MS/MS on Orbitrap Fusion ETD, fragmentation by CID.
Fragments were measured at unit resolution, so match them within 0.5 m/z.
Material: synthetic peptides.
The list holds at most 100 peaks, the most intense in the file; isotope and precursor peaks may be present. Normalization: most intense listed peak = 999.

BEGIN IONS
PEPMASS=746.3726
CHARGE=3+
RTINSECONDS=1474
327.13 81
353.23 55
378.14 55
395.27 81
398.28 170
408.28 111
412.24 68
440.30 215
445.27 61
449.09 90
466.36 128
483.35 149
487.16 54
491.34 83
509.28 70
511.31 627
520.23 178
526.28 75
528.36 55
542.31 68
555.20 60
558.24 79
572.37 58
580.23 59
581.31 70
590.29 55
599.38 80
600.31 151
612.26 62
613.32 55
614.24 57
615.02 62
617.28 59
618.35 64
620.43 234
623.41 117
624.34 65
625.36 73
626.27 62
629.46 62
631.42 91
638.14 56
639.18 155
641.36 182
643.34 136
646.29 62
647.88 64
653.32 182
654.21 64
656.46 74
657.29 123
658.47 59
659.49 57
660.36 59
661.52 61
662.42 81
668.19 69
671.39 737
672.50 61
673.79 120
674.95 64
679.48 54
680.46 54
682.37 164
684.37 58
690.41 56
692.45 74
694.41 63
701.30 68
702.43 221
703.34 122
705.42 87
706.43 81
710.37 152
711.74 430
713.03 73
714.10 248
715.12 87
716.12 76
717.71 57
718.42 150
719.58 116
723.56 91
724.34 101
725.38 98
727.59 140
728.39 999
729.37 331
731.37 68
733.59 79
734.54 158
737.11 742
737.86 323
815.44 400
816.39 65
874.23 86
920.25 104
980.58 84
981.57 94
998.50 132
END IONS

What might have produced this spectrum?
MSHAVTIEEPQAQPQVSQTR - 99%

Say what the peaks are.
{"491.34": "y4", "526.28": "b5", "590.29": "y5", "620.43": "y11^2", "711.74": "b13^2", "718.42": "y6", "815.44": "y7", "816.39": "y7 isotope", "874.23": "b16^2", "981.57": "b18^2", "998.50": "b9"}

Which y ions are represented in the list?
y4, y5, y6, y7 and y11.

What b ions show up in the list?
b5, b9, b13, b16 and b18.

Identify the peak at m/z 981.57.
The ion at m/z 981.57 is b18^2, corresponding to the first 18 residues (MSHAVTIEEPQAQPQVSQ), charge 2+.